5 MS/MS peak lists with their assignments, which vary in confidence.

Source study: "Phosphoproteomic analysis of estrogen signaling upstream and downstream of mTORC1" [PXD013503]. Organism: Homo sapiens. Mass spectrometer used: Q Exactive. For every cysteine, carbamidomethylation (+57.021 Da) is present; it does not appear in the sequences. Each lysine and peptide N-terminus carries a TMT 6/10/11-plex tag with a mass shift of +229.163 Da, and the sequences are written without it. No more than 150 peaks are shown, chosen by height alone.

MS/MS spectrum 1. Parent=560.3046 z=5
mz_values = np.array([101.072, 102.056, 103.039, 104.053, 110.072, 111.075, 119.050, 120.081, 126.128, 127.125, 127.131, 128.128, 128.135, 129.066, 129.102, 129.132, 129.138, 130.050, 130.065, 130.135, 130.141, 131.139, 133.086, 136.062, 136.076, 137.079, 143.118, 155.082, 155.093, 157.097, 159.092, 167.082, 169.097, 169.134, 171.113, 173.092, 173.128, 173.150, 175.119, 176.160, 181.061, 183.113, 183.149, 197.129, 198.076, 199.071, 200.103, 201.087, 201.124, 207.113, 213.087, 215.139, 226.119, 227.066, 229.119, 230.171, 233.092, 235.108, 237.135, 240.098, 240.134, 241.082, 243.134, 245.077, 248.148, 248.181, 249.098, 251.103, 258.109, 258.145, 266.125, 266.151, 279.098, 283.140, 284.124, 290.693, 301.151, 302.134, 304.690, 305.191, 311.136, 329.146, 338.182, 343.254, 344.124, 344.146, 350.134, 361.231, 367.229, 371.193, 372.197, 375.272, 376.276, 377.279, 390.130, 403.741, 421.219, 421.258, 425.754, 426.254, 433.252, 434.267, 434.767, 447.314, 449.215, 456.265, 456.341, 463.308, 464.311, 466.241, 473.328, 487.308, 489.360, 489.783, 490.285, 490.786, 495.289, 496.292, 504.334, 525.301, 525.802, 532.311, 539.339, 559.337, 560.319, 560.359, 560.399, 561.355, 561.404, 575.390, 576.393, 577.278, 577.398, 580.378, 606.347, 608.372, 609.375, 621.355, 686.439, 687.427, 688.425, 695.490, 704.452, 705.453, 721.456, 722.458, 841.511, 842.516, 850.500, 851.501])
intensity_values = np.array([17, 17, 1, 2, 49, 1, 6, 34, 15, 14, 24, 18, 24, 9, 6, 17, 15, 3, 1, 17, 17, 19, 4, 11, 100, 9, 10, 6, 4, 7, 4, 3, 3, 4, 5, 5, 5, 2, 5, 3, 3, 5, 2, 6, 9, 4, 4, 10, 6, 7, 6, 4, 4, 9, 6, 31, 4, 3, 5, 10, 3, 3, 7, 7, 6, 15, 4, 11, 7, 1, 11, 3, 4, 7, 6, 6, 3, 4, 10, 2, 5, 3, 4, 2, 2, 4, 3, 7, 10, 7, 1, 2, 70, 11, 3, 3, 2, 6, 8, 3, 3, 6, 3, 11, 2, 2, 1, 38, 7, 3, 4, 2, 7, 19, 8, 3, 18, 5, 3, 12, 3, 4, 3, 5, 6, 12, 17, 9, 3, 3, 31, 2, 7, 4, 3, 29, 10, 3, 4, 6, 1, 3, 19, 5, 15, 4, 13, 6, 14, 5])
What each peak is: immonium Q = 101.072, immonium E = 102.056, immonium H = 110.072, immonium H M+1 = 111.075, tag reporter = 126.128, tag reporter = 127.125, tag reporter = 127.131, tag reporter = 128.128, tag reporter = 128.135, tag reporter = 129.132, tag reporter = 129.138, tag reporter = 130.135, tag reporter = 130.141, tag reporter = 131.139, immonium Y = 136.076, immonium Y M+1 = 137.079, internal-AV-28 = 143.118, internal-AV = 171.113, internal-AE-28 = 173.092, internal-TV-28 = 173.128, internal-TV-18 = 183.113, internal-QA = 200.103, internal-AE = 201.087, internal-TV = 201.124, internal-YA-28 = 207.113, internal-LE-28 = 215.139, internal-ED-18 = 227.066, internal-VE = 229.119, cleaved tag = 230.171, internal-YA = 235.108, internal-VH = 237.135, internal-EQ-18 = 240.098, internal-LE = 243.134, internal-ED = 245.077, b_2^2 = 248.148, internal-DY-28 = 251.103, internal-EQ = 258.109, internal-HQ = 266.125, internal-DY = 279.098, internal-AET-18 = 284.124, internal-AET = 302.134, b_3^2 = 304.690, b_3^2 M+1 = 305.191, internal-EQA-18 = 311.136, internal-EQA = 329.146, internal-TVH = 338.182, internal-VED = 344.146, internal-DYA = 350.134, b_4^2 = 361.231, b_1 = 367.229, internal-LEQ = 371.193, internal-LEQ M+1 = 372.197, y_1 = 376.276, y_1 M+1 = 377.279, y_5^2 = 421.258, b_5^2 = 425.754, b_5^2 M+1 = 426.254, y_2 = 463.308, y_2 M+1 = 464.311, internal-TVHQ = 466.241, b_6^2 = 489.783, b_6^2 M+1 = 490.285, b_6^2 M+2 = 490.786, b_2 = 495.289, b_2 M+1 = 496.292, b_7^2 = 525.301, b_7^2 M+1 = 525.802, y_3 = 576.393, y_3 M+1 = 577.398, a_3 = 580.378, b_3 = 608.372, b_3 M+1 = 609.375, y_9^2 = 621.355, y_4-18 = 686.439, y_4-17 = 687.427, y_4-17 M+1 = 688.425, y_4 = 704.452, y_4 M+1 = 705.453, b_4 = 721.456, b_4 M+1 = 722.458, y_5 = 841.511, y_5 M+1 = 842.516, b_5 = 850.500, b_5 M+1 = 851.501
Candidate peptides:
* HQILEQAVEDYAETVHQLSK with an M+1 precursor (almost certain, 99%)

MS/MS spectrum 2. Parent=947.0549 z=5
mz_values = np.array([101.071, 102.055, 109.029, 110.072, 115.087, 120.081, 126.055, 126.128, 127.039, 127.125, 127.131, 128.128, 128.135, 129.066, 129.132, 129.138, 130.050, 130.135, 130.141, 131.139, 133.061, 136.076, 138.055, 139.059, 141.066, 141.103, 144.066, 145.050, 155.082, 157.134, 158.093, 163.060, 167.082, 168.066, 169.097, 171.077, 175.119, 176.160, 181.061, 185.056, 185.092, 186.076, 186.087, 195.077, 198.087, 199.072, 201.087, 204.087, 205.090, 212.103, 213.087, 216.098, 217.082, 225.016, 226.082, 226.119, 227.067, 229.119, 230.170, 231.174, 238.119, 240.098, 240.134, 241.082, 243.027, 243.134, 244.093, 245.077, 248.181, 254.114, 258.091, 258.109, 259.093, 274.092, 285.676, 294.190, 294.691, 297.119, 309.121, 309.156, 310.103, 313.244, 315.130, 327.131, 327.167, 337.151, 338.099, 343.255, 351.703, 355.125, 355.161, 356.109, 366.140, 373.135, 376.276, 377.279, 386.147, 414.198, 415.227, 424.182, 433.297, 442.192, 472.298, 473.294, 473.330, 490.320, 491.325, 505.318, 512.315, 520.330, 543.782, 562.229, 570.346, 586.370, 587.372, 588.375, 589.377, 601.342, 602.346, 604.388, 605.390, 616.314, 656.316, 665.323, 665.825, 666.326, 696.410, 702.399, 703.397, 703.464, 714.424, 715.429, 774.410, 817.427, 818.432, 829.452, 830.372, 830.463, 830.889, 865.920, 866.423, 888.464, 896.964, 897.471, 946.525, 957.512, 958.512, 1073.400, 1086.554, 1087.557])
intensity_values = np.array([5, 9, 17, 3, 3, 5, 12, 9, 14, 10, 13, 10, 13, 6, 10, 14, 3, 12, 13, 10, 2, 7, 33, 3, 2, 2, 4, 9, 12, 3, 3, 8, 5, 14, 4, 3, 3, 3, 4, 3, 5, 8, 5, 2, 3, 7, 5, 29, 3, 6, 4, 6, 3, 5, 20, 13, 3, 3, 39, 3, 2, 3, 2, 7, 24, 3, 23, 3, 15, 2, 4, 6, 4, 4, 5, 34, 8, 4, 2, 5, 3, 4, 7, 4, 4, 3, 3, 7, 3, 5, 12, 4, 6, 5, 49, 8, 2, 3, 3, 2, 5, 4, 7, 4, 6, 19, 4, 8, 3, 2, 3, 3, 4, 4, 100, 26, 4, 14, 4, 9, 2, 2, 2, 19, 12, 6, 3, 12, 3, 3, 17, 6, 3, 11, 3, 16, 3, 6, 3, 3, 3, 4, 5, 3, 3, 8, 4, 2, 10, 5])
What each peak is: -
Candidate peptides: not identified

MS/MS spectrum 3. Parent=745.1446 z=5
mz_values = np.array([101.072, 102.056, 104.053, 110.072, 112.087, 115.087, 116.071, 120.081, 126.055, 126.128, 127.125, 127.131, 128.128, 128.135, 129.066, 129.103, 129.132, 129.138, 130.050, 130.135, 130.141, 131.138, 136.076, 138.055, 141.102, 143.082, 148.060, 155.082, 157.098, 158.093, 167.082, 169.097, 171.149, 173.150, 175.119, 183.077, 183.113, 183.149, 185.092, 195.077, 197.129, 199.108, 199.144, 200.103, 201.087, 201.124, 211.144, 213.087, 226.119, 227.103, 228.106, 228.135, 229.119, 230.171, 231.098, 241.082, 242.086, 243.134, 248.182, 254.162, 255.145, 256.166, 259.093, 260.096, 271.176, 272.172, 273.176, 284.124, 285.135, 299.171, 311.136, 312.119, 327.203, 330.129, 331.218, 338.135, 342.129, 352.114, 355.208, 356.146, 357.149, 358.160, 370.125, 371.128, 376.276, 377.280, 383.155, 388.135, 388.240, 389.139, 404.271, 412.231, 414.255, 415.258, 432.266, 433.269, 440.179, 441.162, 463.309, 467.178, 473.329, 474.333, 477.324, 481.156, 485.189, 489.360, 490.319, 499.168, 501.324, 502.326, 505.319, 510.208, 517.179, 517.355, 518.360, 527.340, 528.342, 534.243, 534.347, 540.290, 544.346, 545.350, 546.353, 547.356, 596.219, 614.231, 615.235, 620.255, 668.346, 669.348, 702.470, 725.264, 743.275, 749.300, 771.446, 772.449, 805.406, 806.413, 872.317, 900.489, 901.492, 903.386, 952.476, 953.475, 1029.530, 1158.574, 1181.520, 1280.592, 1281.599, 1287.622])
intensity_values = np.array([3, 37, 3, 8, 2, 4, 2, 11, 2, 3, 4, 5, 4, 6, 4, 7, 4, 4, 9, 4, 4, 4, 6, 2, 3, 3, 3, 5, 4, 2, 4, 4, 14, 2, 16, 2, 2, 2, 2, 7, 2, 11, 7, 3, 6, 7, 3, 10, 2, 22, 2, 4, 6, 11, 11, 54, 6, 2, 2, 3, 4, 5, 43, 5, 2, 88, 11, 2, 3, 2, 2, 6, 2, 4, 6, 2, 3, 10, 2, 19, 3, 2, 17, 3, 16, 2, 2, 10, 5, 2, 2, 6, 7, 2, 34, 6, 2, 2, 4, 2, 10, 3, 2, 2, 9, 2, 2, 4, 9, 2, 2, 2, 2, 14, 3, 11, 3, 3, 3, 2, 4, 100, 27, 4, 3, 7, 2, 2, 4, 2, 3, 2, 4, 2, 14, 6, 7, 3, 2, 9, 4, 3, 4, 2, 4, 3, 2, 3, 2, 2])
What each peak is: immonium Q = 101.072, immonium E = 102.056, immonium H = 110.072, immonium R-17 = 112.087, internal-AA-28 = 115.087, immonium F = 120.081, tag reporter = 126.128, tag reporter = 127.125, tag reporter = 127.131, tag reporter = 128.128, tag reporter = 128.135, internal-AG = 129.066, internal-GV-28 = 129.103, tag reporter = 129.132, tag reporter = 129.138, tag reporter = 130.135, tag reporter = 130.141, tag reporter = 131.138, internal-AA = 143.082, internal-GV = 157.098, y_1-17 = 158.093, internal-VV-28 = 171.149, y_1 = 175.119, internal-EA-18 = 183.077, internal-IP-28 = 183.149, internal-PE-28 = 199.108, internal-VV = 199.144, internal-AAG = 200.103, internal-EA = 201.087, internal-VE-28 = 201.124, internal-IP = 211.144, internal-PE = 227.103, internal-PE M+1 = 228.106, internal-AGV = 228.135, internal-VE = 229.119, cleaved tag = 230.171, internal-EE-28 = 231.098, internal-EE-18 = 241.082, internal-EE-18 M+1 = 242.086, internal-EL = 243.134, y_2-18 = 254.162, y_2-17 = 255.145, internal-GVV = 256.166, internal-EE = 259.093, internal-EE M+1 = 260.096, y_2 = 272.172, y_2 M+1 = 273.176, internal-FH = 285.135, internal-AAGV = 299.171, internal-EEA-18 = 312.119, internal-AGVV = 327.203, internal-EEA = 330.129, b_1 = 331.218, internal-PEE-18 = 338.135, y_3-98 = 355.208, internal-PEE = 356.146, internal-PEE M+1 = 357.149, internal-VEE = 358.160, internal-EEE-18 = 370.125, internal-EEE-18 M+1 = 371.128, internal-EEE = 388.135, internal-EEE M+1 = 389.139, a_2 = 404.271, y_4-98 = 412.231, b_2-18 = 414.255, b_2-18 M+1 = 415.258, b_2 = 432.266, b_2 M+1 = 433.269, internal-PEEE = 485.189, y_4 = 510.208, internal-EEEE = 517.179, a_3 = 517.355, a_3 M+1 = 518.360, b_3-18 = 527.340, b_3-18 M+1 = 528.342, y_5-98 = 540.290, b_3 = 545.350, b_3 M+1 = 546.353, b_3 M+2 = 547.356, internal-PEEEE = 614.231, internal-PEEEE M+1 = 615.235, y_5-18 = 620.255, y_6-98 = 668.346, y_6-98 M+1 = 669.348, internal-PEEEEE = 743.275, y_6-17 = 749.300, b_5 = 771.446, b_5 M+1 = 772.449, y_7-98 = 805.406, y_7-98 M+1 = 806.413, b_6 = 900.489, b_6 M+1 = 901.492, y_7 = 903.386, y_8-98 = 952.476, y_8-98 M+1 = 953.475, b_7 = 1029.530, b_8 = 1158.574, b_9 = 1287.622
Candidate peptides:
* TTIPEEEEEEEEAAGVVVEEELFHQQGT[Phospho]PR with an M+1 precursor (almost certain, 99%)

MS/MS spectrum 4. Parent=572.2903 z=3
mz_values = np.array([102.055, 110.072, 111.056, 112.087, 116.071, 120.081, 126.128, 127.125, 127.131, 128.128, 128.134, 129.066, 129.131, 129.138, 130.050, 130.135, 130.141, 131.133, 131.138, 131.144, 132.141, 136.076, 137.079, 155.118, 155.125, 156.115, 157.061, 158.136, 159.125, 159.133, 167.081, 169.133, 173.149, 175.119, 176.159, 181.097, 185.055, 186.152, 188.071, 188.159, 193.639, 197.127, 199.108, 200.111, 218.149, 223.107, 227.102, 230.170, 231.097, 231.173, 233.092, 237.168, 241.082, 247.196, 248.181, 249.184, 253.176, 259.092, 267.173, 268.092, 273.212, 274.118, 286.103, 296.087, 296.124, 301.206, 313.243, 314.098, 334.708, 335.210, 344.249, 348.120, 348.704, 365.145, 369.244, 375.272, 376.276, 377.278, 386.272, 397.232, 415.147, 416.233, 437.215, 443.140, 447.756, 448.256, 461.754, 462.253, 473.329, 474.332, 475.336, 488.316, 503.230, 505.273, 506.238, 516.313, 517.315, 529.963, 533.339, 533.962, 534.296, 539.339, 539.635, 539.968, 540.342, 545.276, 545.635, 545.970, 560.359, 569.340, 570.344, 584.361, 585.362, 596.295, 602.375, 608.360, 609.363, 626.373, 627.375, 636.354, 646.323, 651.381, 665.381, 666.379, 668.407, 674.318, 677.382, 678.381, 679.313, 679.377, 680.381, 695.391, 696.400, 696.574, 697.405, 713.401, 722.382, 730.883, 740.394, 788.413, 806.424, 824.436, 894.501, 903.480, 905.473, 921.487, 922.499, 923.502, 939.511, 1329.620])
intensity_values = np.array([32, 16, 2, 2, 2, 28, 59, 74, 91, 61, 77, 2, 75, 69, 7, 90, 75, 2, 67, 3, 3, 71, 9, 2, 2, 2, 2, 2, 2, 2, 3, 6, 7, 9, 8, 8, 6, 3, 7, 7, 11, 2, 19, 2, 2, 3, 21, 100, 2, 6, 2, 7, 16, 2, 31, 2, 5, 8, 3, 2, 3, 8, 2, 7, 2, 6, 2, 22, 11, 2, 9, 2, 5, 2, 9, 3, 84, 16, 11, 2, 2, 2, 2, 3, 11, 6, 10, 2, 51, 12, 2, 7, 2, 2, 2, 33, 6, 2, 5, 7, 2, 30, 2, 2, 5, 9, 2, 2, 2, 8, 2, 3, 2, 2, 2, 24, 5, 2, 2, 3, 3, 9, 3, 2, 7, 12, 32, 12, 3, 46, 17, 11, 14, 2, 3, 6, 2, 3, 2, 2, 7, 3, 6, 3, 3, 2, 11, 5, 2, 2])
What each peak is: immonium E = 102.055, immonium R-17 = 112.087, immonium F = 120.081, tag reporter = 126.128, tag reporter = 127.125, tag reporter = 127.131, tag reporter = 128.128, tag reporter = 128.134, tag reporter = 129.131, tag reporter = 129.138, tag reporter = 130.135, tag reporter = 130.141, tag reporter = 131.133, tag reporter = 131.138, tag reporter = 131.144, tag reporter M+1 = 132.141, immonium Y = 136.076, immonium Y M+1 = 137.079, b_1^2 = 193.639, cleaved tag = 230.170, cleaved tag M+1 = 231.173, b_2^2 = 267.173, b_3^2 = 348.704, y_1 = 376.276, y_1 M+1 = 377.278, b_1 = 386.272, b_4^2 = 397.232, b_5^2 = 461.754, b_5^2 M+1 = 462.253, b_2-17 = 516.313, b_2-17 M+1 = 517.315, b_2 = 533.339, y_2 = 539.339, precursor-98^3 = 539.635, precursor-98^3 M+1 = 539.968, y_2 M+1 = 540.342, y_3-18 = 608.360, y_3-18 M+1 = 609.363, y_3 = 626.373, a_3 = 668.407, b_3-17 = 679.377, b_3-17 M+1 = 680.381, y_4-98 = 695.391, b_3 = 696.400, b_3 M+1 = 697.405, y_5-98 = 824.436, a_5 = 894.501, b_5-17 = 905.473, y_6-98 = 921.487, b_5 = 922.499, b_5 M+1 = 923.502
Candidate peptides:
* RFYPES[Phospho]SYK (about even, 60%)
* RFYPESS[Phospho]YK (about even, 40%)

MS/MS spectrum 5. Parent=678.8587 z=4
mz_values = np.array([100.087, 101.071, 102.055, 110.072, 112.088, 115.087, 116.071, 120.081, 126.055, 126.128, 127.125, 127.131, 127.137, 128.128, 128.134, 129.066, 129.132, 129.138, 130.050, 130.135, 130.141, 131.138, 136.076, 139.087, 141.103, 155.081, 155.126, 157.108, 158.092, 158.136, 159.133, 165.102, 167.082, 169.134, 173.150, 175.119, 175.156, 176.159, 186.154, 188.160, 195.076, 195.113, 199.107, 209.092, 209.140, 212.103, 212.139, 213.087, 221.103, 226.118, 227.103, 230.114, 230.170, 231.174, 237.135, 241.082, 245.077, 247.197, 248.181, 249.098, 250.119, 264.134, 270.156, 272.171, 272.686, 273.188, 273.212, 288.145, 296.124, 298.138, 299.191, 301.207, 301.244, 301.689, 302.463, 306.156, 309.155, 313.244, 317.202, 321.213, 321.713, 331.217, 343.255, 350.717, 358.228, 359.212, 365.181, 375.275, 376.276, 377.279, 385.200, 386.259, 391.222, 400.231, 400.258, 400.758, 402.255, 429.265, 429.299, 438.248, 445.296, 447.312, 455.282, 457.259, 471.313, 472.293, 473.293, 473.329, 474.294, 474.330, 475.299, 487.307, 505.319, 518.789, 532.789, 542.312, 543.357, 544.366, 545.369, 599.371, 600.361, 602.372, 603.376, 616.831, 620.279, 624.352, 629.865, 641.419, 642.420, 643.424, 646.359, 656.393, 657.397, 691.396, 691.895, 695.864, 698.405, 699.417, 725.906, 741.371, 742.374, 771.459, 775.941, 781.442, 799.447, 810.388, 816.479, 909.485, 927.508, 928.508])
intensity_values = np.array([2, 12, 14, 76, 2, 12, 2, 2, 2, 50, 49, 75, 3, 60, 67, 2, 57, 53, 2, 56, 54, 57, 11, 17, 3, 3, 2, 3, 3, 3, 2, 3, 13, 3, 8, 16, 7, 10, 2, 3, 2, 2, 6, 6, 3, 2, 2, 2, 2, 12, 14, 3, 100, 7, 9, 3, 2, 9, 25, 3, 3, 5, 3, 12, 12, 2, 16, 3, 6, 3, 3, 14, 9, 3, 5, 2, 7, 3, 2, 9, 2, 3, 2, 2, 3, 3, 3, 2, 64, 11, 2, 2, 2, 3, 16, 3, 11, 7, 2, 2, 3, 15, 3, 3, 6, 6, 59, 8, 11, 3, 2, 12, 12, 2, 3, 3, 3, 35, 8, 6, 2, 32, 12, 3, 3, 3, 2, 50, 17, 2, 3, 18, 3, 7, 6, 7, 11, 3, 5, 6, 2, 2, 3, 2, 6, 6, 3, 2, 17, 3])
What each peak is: immonium Q = 101.071, immonium E = 102.055, immonium H = 110.072, immonium R-17 = 112.088, tag reporter = 126.128, tag reporter = 127.125, tag reporter = 127.131, tag reporter = 127.137, tag reporter = 128.128, tag reporter = 128.134, tag reporter = 129.132, tag reporter = 129.138, tag reporter = 130.135, tag reporter = 130.141, tag reporter = 131.138, internal-PP = 195.113, internal-EP-28 = 199.107, internal-EP-18 = 209.092, internal-HV-28 = 209.140, internal-QT-18 = 212.103, internal-PQ = 226.118, internal-EP = 227.103, internal-QT = 230.114, cleaved tag = 230.170, cleaved tag M+1 = 231.174, internal-HV = 237.135, y_3^2 = 272.686, y_3^2 M+1 = 273.188, a_1 = 273.212, internal-MR = 288.145, b_1 = 301.207, y_4^2 = 321.213, y_4^2 M+1 = 321.713, y_1 = 376.276, y_1 M+1 = 377.279, internal-PMR = 385.200, b_2 = 402.255, y_2-18 = 429.299, a_3 = 445.296, y_2 = 447.312, b_3-18 = 455.282, b_3 = 473.293, b_3 M+1 = 474.294, b_3 M+2 = 475.299, b_8^2 = 532.789, y_3 = 544.366, y_3 M+1 = 545.369, b_10-98^2 = 616.831, y_4 = 641.419, y_4 M+1 = 642.420, y_4 M+2 = 643.424, y_10^2 = 691.396, y_10^2 M+1 = 691.895, b_5 = 698.405, b_5 M+1 = 699.417, y_11-98^2 = 725.906, internal-PMRQVE = 741.371, internal-PMRQVE M+1 = 742.374, a_6 = 771.459, b_6-18 = 781.442, b_6 = 799.447, b_7 = 927.508, b_7 M+1 = 928.508
Candidate peptides:
* ATAPQTQHVS[Phospho]PMRQVEPPAK with an M+1 precursor (almost certain, 99%)